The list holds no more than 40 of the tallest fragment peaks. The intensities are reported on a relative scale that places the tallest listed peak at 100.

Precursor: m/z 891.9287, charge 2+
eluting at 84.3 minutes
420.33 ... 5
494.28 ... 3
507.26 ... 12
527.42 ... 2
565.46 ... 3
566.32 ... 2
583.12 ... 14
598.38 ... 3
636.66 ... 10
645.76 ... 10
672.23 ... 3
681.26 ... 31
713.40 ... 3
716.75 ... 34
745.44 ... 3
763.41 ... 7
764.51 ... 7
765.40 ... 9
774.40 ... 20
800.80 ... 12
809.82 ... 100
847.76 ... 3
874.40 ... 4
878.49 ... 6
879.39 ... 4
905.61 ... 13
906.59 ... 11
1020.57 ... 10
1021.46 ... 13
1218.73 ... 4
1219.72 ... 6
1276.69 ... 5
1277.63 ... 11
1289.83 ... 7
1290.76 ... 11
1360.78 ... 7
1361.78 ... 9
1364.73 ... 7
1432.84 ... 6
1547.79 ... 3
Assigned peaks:
- b6, 905.61
- b2, 507.26
- b7, 1020.57
- y8, 763.41
- b11, 1360.78
- b10, 1289.83
- y9, 878.49
- b1, 420.33
- y13, 1276.69
- y9 iso1, 879.39
- b9, 1218.73
- y6, 565.46
- y5, 494.28
- y8-H2O, 745.44
Interpretation: [+304.2071]-DSPPGFDPTAAADAF
ID confidence: 0.90
Monoisotopic mass: 1781.8433 Da
Cleavages seen: 7 of 14
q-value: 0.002
Precursor neutral mass: 1781.843 Da
Order taken from the database: P3-F6, P8-T9, A12-F15

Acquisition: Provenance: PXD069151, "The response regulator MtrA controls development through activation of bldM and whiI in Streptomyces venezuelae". Source species: Streptomyces venezuelae. The study asks how the response regulator MtrA controls development in Streptomyces venezuelae, whose deletion mutant is bald on R2YE but sporulates on MYM agar. Wild-type and mtrA deletion strains were grown on MYM or R2YE (without glucose) agar and compared by TMT-multiplexed proteomics. Proteins were proteolysed with trypsin. Which instrument and fragmentation? Orbitrap Eclipse and CID. Fragment m/z values are accurate only to about 0.5.